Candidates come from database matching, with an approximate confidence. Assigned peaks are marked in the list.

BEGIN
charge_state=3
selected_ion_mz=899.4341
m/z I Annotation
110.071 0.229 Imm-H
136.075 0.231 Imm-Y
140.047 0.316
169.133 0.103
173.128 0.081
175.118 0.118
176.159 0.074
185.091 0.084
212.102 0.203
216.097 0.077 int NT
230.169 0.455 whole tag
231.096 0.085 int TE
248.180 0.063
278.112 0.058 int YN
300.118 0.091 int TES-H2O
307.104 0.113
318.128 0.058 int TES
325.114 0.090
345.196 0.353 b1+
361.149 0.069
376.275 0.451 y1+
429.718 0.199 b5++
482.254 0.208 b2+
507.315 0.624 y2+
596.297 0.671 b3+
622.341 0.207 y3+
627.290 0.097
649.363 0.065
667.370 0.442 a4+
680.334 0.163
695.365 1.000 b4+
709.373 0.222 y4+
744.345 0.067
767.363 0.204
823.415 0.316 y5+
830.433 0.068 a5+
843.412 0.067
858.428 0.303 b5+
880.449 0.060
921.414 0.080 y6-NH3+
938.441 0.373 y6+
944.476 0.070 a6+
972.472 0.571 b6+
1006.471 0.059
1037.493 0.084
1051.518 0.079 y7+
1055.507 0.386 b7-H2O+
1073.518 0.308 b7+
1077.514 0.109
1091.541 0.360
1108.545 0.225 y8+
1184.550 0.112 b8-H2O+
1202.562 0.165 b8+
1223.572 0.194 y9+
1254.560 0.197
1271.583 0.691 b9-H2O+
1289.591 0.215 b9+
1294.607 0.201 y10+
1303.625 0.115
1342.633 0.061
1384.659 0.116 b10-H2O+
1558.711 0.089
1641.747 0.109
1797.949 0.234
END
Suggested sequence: [TMT6plex]-N[Deamidated]HNVYNTESIADGLDNSDMK[TMT6plex] (0.99)
Modifications: a TMT 6/10/11-plex tag on the N-terminus, deamidation on N1 and a TMT 6/10/11-plex tag on K20
Theoretical neutral mass: 2695.2801 Da
Error: +0.1 ppm
Bond coverage: 19 of 19
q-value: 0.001
Species: Nematostella vectensis
Measured neutral mass: 2695.280 Da
Order not fixed by the main ion series: none

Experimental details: Organism of origin: Nematostella vectensis. The sample: material: decellularized mesoglea (extracellular matrix). The digestion used trypsin. What were the spectra measured on? Q Exactive.